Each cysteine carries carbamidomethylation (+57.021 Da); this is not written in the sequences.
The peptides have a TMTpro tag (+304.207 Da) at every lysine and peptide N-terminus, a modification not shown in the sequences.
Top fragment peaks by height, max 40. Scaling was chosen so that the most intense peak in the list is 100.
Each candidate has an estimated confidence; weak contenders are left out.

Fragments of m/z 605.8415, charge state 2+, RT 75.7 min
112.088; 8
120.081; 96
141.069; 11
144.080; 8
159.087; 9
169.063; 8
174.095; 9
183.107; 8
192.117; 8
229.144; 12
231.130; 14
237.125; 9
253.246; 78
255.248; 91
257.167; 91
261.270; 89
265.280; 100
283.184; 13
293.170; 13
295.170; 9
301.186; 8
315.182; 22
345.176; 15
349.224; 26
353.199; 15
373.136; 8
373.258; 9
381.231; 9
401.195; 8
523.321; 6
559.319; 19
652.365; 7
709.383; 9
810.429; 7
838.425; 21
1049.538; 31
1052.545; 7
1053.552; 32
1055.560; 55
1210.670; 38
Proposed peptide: FAEGEVVR
Reliability: firm, 98%
Modified residues: only the fixed ones; Chemical formula: C48[13C]7H88N12[15N]2O16; Calculated mass: 1209.6678 Da; Precursor mass error: +0.5 ppm; Share of listed intensity explained: 21%; Cleavages seen: 4 of 7; Species: Cricetulus griseus; Order not shown by the fragments: F1-A2, V6-R8
Matched peaks: 120.081 Imm-F; 1210.670 parent; 838.425 b5; 559.319 y5; 709.383 b4; 373.258 y3; 112.088 Imm-R-NH3; 810.429 a5; 652.365 b3; 523.321 b2

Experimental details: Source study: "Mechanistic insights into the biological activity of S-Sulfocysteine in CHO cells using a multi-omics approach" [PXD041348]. The sample was prepared from Cricetulus griseus. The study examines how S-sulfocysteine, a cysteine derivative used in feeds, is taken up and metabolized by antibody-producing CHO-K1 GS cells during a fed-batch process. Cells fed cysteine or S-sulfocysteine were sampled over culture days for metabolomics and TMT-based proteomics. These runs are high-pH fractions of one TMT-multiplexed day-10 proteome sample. Experimental condition: run type: fraction series; strain: CHO-K1 GS; material: cells; extract: tryptic peptides, high pH reversed-phase fraction; fraction: fraction 2. Proteolysis: trypsin. Spectra from timsTOF Pro.